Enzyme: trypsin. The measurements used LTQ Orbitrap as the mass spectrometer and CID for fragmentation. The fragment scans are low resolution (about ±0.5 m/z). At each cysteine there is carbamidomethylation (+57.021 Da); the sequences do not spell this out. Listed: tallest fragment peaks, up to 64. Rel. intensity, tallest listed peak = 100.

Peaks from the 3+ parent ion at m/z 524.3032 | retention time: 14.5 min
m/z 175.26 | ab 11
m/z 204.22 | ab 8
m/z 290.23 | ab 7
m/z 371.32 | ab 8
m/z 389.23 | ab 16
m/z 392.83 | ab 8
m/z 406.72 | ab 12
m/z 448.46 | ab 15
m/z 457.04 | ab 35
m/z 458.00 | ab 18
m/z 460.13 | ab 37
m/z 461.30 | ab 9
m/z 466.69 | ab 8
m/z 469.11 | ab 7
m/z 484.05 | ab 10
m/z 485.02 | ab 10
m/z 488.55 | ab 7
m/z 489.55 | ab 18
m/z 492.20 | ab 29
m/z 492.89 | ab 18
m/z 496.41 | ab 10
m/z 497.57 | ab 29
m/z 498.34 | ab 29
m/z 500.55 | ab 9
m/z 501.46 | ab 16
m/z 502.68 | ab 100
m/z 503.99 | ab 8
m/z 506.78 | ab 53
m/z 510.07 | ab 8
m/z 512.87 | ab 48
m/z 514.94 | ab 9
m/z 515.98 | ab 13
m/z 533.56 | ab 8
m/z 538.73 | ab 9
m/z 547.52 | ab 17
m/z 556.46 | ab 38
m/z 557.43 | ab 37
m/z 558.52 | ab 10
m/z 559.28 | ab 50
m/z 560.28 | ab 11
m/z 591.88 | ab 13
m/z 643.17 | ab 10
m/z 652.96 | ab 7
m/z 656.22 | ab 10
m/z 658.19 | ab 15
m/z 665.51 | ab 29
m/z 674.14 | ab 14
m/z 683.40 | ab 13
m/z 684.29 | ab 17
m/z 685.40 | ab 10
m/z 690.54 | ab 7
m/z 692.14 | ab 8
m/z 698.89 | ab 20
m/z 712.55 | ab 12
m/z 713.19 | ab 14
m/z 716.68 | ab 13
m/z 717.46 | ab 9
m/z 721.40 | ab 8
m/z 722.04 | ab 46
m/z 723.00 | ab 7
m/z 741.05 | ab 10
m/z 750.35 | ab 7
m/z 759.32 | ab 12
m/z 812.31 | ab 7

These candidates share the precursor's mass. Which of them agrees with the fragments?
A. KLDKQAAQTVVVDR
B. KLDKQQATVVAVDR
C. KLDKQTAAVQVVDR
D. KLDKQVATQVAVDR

KLDKQQATVVAVDR, candidate B. b and y ions matched to peaks: 11 for A, 19 for B, 10 for C and 13 for D.

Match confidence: 99%
Assignments: {"y2": 290.23, "y3": 389.23, "b7++ or y8-H2O++": 406.72, "b8++": 457.04, "y4": 460.13, "y4 13C": 461.30, "b9++": 506.78, "b10++": 556.46, "y5": 559.28, "y5 13C": 560.28, "b11++": 591.88, "y6": 658.19, "y12++": 665.51, "b13++": 698.89, "y13++": 722.04, "y7": 759.32, "b7": 812.31}